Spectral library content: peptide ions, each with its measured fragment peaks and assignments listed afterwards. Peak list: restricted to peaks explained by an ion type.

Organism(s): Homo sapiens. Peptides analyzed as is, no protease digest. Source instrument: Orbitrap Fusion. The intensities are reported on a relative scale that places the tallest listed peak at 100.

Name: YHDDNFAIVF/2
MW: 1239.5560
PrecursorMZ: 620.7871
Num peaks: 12
110.071 18 imm H
120.081 54 imm F
136.076 14 imm Y
166.087 20 y1
265.155 14 y2
301.130 15 b2
645.227 22 b5
792.296 51 b6
835.335 14 a7
846.309 18 b7-NH3
863.333 100 b7
976.416 17 b8
Confidence: 99%

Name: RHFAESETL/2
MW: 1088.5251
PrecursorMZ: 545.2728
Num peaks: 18
110.071 17 imm H
120.081 12 imm F
132.102 26 y1
233.150 42 y2
294.168 18 b2
355.673 29 b6-H2O^2
441.236 16 b3
512.274 19 b4
613.321 20 a5
641.316 83 b5
700.351 15 a6
710.337 36 b6-H2O
728.349 43 b6
829.397 100 a7
857.391 98 b7
930.445 19 a8
940.430 16 b8-H2O
958.438 16 b8
Confidence: 99%

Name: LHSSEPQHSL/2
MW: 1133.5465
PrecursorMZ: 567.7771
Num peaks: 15
110.071 35 imm H
201.124 2 y2-H2O
219.134 2 y2
338.183 5 b3
356.194 4 y3
581.295 2 y5
751.364 13 a7
779.359 100 b7
888.421 32 a8
916.417 17 b8
975.455 7 a9
985.439 10 b9-H2O
1003.450 20 b9
1021.460 6 y9
1134.545 11 prec
Confidence: 90%

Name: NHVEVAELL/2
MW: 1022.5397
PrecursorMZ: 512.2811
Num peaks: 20
110.071 57 imm H
132.102 41 y1
235.083 19 b2-NH3
245.186 24 y2
252.109 82 b2
333.167 8 b3-H2O
334.151 11 b3-NH3
351.178 70 b3
366.178 7 int. HVE
463.194 18 b4-NH3
480.220 98 b4
551.294 18 a5
562.262 17 b5-NH3
579.289 94 b5
622.331 6 a6
633.299 14 b6-NH3
650.326 95 b6
751.373 17 a7
762.342 9 b7-NH3
779.369 100 b7
Confidence: 99%